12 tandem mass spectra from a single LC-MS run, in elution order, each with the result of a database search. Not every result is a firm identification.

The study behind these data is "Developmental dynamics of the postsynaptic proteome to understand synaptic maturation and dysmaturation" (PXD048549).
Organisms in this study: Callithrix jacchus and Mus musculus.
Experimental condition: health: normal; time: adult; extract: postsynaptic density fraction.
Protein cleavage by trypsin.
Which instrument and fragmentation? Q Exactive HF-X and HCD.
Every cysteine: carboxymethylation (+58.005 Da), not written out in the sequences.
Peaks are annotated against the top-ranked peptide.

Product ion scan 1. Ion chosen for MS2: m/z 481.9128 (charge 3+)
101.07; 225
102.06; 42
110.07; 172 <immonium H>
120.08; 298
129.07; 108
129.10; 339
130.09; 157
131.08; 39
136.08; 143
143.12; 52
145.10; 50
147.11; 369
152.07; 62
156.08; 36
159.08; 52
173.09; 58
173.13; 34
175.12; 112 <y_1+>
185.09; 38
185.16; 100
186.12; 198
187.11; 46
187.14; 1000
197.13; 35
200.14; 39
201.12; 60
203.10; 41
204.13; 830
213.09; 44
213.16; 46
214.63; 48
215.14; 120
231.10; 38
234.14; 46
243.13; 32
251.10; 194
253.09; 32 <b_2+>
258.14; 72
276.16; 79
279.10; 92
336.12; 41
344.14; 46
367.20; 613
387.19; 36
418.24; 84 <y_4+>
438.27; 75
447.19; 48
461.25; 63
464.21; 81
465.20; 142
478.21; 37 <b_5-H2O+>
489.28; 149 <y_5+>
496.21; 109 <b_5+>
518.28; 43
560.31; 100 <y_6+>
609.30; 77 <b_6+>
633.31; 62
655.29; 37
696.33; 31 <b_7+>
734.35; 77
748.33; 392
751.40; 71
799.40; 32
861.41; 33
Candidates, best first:
#1 HDATALSSTAAATAR: 0.90
Modified residues: none

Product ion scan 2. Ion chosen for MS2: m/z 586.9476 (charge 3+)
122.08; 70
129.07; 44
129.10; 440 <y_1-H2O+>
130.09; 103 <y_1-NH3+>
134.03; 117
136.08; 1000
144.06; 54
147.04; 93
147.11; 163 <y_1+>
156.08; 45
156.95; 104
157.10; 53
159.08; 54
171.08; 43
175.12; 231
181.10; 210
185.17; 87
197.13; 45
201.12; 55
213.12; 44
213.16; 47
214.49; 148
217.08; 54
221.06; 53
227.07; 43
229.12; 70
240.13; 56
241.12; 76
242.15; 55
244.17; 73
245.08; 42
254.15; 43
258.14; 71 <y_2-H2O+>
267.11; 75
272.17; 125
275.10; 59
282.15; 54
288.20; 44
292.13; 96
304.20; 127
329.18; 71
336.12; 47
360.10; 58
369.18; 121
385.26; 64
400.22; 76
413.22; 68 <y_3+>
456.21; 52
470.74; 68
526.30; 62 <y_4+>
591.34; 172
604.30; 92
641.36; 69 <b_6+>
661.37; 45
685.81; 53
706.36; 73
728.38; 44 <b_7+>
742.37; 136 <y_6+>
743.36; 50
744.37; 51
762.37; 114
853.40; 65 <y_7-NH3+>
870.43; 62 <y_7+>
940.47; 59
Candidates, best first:
#1 KVLDANSCQSELHEK: 0.90
Modified residues: only the fixed ones

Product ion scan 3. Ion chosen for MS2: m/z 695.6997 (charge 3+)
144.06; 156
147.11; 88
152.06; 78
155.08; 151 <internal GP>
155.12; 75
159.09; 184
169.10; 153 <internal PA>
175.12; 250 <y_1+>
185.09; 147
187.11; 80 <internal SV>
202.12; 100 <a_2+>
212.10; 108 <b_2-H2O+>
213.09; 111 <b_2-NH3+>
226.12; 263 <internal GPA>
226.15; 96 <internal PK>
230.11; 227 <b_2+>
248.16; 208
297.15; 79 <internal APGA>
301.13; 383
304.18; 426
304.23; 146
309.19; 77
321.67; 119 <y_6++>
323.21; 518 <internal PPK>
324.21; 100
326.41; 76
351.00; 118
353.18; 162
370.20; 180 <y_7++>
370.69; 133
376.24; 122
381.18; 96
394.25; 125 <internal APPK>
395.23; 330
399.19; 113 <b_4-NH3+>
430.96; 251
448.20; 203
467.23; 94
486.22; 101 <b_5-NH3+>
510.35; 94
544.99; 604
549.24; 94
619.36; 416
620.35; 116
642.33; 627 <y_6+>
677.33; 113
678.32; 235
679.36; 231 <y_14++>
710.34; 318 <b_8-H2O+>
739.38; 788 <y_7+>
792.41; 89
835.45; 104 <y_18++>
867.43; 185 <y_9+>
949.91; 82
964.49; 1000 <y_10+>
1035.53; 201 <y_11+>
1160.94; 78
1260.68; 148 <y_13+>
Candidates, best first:
#1 QTSVSGPAPPKAPGAPPGGQQR: 0.90
Modified residues: none

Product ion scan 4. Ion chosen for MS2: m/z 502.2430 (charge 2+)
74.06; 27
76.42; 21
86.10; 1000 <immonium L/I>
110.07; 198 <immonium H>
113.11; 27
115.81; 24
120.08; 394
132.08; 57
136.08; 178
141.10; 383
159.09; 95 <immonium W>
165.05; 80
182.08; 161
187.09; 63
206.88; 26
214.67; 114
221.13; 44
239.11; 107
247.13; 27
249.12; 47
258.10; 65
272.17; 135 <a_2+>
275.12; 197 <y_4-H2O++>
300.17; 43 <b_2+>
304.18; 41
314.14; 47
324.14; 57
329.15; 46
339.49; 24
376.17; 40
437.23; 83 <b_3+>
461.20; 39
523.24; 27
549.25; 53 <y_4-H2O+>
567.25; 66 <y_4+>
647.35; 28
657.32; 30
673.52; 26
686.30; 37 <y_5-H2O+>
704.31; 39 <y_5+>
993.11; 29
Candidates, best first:
#1 WLHSWM[Oxidation]K: 0.75

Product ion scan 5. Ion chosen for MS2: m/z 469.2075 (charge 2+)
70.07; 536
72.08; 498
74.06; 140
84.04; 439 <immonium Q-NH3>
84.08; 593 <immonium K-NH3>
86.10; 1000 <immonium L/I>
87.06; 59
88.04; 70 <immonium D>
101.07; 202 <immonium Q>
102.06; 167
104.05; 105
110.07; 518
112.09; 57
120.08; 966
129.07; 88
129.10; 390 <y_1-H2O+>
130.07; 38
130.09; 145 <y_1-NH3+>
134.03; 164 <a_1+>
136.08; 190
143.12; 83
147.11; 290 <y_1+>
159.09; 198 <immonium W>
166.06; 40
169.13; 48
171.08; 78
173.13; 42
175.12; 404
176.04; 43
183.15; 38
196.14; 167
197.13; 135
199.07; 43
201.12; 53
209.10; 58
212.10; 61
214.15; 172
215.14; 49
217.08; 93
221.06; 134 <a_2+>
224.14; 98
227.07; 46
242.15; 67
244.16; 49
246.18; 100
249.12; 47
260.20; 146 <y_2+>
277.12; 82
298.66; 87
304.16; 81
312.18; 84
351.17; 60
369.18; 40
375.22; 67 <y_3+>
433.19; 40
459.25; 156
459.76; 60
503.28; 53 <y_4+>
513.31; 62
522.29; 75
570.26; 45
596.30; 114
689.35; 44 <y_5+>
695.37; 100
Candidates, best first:
#1 CSWQDLK: 0.99
Modified residues: only the fixed ones

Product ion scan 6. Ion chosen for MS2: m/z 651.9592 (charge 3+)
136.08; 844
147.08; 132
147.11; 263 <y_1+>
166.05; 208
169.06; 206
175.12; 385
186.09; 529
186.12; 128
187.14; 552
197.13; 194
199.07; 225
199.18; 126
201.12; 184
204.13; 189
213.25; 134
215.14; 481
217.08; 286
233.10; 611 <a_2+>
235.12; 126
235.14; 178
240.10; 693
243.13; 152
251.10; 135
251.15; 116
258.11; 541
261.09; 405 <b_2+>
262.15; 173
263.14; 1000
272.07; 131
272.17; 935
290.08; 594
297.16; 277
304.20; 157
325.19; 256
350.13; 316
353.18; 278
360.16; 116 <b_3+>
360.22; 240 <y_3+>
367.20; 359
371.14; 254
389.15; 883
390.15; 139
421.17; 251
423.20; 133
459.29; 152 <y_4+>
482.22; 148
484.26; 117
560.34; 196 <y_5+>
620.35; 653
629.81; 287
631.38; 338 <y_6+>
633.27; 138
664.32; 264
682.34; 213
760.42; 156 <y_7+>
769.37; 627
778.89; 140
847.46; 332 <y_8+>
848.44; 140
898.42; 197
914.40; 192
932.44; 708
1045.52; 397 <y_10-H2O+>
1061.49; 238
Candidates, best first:
#1 CVVTDEEGSESEATVNVK: 0.99
Modified residues: only the fixed ones
Probable second peptide in the scan: EQIYSSLDYGK/2 at m/z 651.81, with y_2+ 204.13, b_2+ 258.11, y_3+ 367.20, y_4+ 482.22, y_6+ 682.34, y_7+ 769.37, y_8+ 932.44

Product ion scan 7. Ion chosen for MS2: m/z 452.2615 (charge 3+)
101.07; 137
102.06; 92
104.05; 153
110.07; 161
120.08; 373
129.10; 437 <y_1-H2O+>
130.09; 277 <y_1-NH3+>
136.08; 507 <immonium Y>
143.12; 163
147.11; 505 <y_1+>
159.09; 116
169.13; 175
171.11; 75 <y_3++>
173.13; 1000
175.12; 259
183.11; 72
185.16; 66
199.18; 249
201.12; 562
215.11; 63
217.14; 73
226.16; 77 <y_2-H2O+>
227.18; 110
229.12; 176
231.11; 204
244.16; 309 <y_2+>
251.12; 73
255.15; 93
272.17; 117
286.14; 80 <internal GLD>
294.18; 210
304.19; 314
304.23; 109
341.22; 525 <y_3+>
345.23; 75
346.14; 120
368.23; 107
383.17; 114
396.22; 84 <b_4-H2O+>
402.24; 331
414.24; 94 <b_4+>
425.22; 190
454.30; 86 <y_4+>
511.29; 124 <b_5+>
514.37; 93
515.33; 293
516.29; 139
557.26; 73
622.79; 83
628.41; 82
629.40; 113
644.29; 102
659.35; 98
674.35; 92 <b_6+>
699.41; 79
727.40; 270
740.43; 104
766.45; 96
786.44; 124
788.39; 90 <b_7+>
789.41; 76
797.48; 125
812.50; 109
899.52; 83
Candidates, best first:
#1 KGLDPYNILPPK: 0.99
Modified residues: none

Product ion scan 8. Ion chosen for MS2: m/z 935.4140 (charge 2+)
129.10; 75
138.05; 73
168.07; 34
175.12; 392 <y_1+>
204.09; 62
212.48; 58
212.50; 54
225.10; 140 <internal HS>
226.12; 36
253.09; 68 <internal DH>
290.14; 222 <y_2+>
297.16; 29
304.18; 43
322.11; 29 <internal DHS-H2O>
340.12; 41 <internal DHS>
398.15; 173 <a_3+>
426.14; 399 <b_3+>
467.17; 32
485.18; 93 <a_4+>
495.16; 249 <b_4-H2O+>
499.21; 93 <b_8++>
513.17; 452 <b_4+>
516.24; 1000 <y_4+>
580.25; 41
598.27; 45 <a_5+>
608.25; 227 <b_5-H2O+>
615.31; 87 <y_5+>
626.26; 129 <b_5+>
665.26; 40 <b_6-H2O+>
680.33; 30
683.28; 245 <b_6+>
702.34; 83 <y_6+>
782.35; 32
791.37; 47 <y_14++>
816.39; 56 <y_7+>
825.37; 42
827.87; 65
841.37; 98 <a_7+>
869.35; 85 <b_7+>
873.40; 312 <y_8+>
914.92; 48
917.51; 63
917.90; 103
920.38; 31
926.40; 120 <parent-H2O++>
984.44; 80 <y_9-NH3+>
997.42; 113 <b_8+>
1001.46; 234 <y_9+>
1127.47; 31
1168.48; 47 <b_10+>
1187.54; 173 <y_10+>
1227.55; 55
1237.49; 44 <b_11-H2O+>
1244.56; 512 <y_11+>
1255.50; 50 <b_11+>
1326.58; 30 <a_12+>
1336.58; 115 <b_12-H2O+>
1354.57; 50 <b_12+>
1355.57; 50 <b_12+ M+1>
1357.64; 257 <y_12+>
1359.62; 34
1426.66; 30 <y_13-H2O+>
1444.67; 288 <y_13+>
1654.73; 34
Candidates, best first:
#1 [Acetyl]-MDHSLGWQGNSVPEDR: 0.99
Modified residues: acetylation on the N-terminus

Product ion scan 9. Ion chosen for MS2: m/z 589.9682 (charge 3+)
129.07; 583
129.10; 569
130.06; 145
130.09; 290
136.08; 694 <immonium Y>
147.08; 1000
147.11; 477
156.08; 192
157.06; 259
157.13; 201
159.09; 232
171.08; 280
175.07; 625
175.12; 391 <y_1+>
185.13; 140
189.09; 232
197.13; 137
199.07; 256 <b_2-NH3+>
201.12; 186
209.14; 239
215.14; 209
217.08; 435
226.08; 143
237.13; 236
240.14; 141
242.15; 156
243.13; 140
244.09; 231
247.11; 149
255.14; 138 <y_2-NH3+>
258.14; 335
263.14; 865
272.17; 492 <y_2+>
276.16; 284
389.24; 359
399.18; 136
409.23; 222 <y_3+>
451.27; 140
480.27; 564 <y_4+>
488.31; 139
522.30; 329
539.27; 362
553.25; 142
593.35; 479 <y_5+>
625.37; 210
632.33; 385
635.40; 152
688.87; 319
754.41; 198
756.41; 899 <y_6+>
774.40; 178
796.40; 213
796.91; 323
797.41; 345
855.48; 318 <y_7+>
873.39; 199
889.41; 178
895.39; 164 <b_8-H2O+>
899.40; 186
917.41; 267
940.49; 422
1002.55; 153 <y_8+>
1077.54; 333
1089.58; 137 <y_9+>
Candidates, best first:
#1 QSSTQFSFVYLAHPR: 0.99
Modified residues: none

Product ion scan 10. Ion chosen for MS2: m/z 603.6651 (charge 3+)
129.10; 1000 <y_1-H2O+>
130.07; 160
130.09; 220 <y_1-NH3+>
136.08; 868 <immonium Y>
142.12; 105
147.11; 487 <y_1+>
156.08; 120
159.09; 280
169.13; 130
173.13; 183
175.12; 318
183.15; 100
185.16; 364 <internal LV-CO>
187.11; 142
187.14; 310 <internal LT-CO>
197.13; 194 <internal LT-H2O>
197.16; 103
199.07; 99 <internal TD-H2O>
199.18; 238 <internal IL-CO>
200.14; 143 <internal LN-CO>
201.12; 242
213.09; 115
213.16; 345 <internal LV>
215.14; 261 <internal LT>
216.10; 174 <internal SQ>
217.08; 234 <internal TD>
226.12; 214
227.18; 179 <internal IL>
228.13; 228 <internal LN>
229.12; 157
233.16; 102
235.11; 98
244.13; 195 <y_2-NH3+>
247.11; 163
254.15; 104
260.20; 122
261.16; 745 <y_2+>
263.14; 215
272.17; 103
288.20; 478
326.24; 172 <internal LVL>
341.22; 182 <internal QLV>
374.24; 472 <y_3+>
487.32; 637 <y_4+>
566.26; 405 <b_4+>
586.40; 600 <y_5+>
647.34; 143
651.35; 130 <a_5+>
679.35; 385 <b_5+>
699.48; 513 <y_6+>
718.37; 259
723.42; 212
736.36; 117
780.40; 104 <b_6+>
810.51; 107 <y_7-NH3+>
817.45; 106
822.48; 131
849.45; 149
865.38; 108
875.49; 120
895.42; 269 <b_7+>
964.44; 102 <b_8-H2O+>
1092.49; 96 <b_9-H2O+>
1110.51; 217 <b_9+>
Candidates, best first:
#1 KYCILTDSQLVLLNK: 0.99
Modified residues: only the fixed ones

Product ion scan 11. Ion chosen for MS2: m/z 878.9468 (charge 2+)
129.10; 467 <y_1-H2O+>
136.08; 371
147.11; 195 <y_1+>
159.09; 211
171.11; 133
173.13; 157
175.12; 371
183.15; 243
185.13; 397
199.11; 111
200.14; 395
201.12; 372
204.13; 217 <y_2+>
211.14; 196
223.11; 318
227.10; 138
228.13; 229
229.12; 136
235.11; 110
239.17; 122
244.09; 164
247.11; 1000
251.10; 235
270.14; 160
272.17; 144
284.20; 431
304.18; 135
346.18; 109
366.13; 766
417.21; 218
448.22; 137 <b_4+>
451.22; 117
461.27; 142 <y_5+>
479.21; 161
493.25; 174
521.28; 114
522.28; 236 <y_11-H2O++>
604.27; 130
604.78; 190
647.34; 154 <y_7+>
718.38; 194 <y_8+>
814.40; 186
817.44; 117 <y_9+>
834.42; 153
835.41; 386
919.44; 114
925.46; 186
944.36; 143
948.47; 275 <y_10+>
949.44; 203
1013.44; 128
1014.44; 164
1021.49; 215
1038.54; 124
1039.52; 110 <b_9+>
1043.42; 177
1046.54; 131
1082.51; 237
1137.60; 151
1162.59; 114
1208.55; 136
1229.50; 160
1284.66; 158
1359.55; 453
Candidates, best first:
#1 KGFDFTLMVAGESGLGK: 0.45
#2 KGFDFTIMVAGESGLGK: 0.45

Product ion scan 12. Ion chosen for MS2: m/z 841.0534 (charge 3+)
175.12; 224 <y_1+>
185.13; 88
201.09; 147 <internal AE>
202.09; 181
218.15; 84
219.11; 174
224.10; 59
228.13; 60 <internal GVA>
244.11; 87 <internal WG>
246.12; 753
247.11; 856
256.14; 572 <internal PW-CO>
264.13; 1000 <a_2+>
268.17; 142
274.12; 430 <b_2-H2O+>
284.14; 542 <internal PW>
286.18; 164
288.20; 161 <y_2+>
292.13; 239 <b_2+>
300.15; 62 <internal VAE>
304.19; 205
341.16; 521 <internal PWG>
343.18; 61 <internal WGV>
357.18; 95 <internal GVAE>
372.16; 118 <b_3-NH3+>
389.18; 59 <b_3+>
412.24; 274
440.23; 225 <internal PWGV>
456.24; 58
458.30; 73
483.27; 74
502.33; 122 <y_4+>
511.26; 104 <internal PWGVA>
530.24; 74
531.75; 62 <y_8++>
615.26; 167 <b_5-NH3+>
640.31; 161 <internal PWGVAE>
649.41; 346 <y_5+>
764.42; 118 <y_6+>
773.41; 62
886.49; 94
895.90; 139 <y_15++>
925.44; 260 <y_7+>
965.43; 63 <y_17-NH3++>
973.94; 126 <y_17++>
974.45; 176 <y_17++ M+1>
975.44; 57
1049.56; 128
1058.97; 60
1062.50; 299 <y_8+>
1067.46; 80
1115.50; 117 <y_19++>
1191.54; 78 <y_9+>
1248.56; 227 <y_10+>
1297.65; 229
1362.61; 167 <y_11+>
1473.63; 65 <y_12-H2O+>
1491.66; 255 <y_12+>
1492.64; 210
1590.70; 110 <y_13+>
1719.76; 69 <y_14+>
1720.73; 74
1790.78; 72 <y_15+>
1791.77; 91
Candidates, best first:
#1 QYPWGVAEVENGEHCDFTILR: 0.99
Modified residues: only the fixed ones